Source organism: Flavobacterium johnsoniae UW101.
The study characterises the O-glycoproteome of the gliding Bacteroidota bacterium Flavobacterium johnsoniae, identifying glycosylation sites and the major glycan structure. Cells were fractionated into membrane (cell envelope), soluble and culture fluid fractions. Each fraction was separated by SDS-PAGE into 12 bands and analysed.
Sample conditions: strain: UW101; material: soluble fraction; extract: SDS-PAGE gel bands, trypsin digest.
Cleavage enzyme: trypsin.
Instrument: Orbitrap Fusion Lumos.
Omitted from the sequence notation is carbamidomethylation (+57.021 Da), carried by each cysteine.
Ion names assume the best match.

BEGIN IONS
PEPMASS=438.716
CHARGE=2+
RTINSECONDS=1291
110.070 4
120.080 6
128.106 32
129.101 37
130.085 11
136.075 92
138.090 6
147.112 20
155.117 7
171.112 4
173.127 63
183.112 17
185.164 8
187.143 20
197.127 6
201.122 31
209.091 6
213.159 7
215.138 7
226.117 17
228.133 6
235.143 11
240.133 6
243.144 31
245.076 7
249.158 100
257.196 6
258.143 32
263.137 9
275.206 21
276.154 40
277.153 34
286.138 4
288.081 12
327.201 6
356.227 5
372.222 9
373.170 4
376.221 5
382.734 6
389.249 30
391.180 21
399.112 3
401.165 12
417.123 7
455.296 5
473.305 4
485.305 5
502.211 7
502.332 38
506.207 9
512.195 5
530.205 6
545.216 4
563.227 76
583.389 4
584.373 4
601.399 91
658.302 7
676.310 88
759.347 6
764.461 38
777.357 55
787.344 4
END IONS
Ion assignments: 147.112 (y1) | 276.154 (y2) | 391.180 (y3) | 506.207 (y4) | 563.227 (y5) | 676.310 (y6) | 777.357 (y7) | 201.122 (b2) | 129.101 (y1-H2O) | 130.085 (y1-NH3) | 258.143 (y2-H2O) | 373.170 (y3-H2O) | 545.216 (y5-H2O) | 658.302 (y6-H2O) | 759.347 (y7-H2O) | 183.112 (b2-H2O) | 173.127 (a2) | 286.138 (int(LGD)) | 288.081 (int(GDD)) | 401.165 (int(LGDD)) | 417.123 (int(GDDE))
Likeliest peptide: VTLGDDEK
Match confidence: 0.99
Modified residues: none | Chemical formula: C36H61N9O16 | Monoisotopic mass: 875.4236 Da | Explained intensity: 43% | Bond coverage: 7 of 7 | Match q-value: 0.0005 | Protein match: Aminopeptidase N (Fjoh_1551, A5FJN6) | Protein's organism: Flavobacterium johnsoniae
Likely interfering peptide: LYVINKK (2+), giving 275.206 (y2) | 277.153 (b2) | 376.221 (b3) | 389.249 (y3) | 502.332 (y4) | 601.399 (y5) | 764.461 (y6)